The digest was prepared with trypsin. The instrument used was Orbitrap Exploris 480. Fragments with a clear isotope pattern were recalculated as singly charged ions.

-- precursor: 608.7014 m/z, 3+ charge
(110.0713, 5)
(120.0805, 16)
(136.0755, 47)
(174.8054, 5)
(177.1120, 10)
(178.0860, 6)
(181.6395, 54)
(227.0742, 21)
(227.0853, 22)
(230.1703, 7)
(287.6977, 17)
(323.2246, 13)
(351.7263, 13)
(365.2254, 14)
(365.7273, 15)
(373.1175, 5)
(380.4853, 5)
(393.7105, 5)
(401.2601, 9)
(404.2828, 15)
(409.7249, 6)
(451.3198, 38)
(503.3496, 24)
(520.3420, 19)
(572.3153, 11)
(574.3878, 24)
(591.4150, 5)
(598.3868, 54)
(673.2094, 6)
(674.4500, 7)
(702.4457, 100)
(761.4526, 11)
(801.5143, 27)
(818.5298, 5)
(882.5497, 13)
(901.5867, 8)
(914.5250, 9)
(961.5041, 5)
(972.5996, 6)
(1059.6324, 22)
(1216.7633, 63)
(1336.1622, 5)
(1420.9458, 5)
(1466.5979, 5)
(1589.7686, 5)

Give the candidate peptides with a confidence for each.
[TMTpro]-VVAQVVYYFK[TMTpro]
ID confidence: 0.99
Next best: none

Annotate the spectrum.
mz,ion
702.4457,b4
598.3868,y2
136.0755,imm Y
451.3198,y1
801.5143,b5
503.3496,b2
574.3878,b3
120.0805,imm F
404.2828,b1
761.4526,y3
674.4500,a4